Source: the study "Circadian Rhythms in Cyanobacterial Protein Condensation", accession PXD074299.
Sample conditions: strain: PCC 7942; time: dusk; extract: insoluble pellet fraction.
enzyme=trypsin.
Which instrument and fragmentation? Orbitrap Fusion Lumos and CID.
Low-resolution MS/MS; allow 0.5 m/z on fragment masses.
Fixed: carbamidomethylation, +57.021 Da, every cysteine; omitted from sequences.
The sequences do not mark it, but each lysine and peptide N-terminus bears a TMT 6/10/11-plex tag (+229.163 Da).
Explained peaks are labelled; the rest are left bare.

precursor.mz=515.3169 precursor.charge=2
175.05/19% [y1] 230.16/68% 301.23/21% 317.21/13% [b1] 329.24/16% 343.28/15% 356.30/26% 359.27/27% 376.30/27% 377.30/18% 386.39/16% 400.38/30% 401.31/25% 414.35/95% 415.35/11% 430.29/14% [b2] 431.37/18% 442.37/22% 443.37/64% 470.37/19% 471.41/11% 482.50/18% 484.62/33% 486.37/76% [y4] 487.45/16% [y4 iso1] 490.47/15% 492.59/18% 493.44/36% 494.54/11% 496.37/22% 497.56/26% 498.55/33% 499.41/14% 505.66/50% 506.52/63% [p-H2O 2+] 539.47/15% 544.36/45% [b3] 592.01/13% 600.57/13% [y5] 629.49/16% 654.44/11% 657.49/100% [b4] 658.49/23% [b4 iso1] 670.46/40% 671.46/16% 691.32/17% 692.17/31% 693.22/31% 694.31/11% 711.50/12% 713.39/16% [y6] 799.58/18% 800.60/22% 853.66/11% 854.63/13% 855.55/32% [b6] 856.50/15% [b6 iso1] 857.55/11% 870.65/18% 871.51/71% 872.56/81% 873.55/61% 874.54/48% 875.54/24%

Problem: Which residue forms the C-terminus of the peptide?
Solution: R, arginine.

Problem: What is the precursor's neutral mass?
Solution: Neutral mass = 2 × (m/z − 1.00728) = 1028.619 Da.

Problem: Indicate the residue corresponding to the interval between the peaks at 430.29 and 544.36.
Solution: The step is 114.07; asparagine (N) has residue mass 114.04 and matches it.

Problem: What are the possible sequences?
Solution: SINLPTR
Estimated confidence: strong